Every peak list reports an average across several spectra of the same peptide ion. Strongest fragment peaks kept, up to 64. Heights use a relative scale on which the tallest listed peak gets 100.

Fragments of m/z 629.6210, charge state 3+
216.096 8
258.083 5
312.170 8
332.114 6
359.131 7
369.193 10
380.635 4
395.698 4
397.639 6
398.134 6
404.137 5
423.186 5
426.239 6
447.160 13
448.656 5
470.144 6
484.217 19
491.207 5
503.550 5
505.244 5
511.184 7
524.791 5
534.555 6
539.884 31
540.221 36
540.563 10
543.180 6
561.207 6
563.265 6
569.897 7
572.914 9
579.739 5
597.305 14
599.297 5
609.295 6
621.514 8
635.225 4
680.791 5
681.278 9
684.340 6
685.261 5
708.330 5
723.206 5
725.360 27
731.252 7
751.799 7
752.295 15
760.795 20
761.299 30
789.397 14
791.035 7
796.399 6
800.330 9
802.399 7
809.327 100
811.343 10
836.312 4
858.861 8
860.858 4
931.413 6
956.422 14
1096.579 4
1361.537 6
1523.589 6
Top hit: AVVPC[Carbamidomethyl]TSDTC[Carbamidomethyl]AQLDGHR
Est. probability: 99%
Competing matches: none
Mods: carbamidomethylation on C5 and carbamidomethylation on C10
Formula: C75H123N25O28S2
Calculated mass: 1885.8411 Da
Explained intensity: 62%
Bond coverage: 11 of 16
Identified fragments: {"y2": 312.170, "y3": 369.193, "y4": 484.217, "y5": 597.305, "y6": 725.360, "y7": 796.399, "y8": 956.422, "y12(2+)": 680.791, "y13(2+)": 760.795, "y14(2+)": 809.327, "y14(3+)": 539.884, "y15(2+)": 858.861, "y15(3+)": 572.914, "b9": 931.413, "y6-NH3": 708.330, "y13-H2O(2+)": 751.799, "y13-NH3(2+)": 752.295, "y14-H2O(2+)": 800.330, "int PC[Carbamidomethyl]": 258.083, "int PC[Carbamidomethyl]T": 359.131, "int LDGH": 423.186, "y14(3+) isotope": 540.221, "y14(3+) 2nd isotope": 540.563, "y13(2+) isotope": 761.299}

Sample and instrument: Taxonomy: Zea mays. The experiment used CID for fragmentation.